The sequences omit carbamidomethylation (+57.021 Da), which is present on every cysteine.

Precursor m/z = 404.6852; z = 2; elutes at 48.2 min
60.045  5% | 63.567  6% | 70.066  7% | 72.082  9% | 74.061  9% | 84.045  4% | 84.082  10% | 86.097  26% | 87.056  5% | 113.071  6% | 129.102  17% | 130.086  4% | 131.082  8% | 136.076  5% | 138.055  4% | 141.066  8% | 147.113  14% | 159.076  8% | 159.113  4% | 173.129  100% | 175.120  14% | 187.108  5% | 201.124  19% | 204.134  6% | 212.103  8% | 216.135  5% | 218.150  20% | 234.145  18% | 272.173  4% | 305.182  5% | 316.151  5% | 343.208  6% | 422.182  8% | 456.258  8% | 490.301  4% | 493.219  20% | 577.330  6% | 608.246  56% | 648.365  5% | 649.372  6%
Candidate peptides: {"SLDASCR": 0.95}
Elemental formula: C30H53N11O13S | Theoretical neutral mass: 807.3545 Da | Precursor mass error: +1.7 ppm | Backbone bonds with an ion: 4 of 6 | Order taken from the database: S1-L2, S5-C6
Annotation: a(2)+ at 173.129; y(5)+ at 608.246; imm L/I at 86.097; y(4)+ at 493.219; b(2)+ at 201.124; y(1)+ at 175.120; internal AS-CO at 131.082; y(3)+ at 422.182; internal AS-H2O at 141.066; internal AS at 159.076; a(1)+ at 60.045; b(3)+ at 316.151

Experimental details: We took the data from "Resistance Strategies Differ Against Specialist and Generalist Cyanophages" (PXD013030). Recorded for this sample: organism: Synechococcus; treatment: cyanophage infection. Proteolysis was carried out with trypsin. Instrument and fragmentation method: Q Exactive, HCD.